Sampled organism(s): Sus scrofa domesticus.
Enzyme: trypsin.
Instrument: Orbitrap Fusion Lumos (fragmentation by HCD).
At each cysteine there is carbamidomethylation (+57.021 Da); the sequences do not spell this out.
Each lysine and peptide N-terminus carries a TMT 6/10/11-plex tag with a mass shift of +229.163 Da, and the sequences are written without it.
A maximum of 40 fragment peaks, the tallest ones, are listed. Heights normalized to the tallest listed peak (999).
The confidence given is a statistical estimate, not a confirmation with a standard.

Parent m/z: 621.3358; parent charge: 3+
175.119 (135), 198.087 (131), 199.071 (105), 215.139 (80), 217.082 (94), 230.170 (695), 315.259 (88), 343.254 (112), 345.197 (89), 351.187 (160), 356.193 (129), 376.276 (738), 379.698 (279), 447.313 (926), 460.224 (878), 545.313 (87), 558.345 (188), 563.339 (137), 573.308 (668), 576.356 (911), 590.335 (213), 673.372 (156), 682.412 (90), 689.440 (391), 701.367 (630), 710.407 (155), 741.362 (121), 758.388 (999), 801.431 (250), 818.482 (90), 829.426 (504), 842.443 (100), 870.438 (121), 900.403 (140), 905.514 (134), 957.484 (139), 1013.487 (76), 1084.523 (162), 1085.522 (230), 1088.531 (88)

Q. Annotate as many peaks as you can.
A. 376.276 y1 +K | 447.313 y2 +A | 576.356 y3 +E | 689.440 y4 +I | 818.482 y5 +E | 905.514 y6 +S | 345.197 b1 +D | 460.224 b2 +D | 573.308 b3 +L | 701.367 b4 +Q | 758.388 b5 +G | 829.426 b6 +A | 957.484 b7 +Q | 558.345 y3-18 | 741.362 b5-17 | 545.313 a3 | 673.372 a4 | 801.431 a6 | 199.071 internal SE-18 | 217.082 internal SE | 230.170 tag ion

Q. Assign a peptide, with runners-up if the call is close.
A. DDLQGAQSEIEAK
Confidence: secure
Probably co-isolated: LYGFCPTR [z=2] - 175.119 y1 | 563.339 b3 | 710.407 b4 | 870.438 b5 | 900.403 y7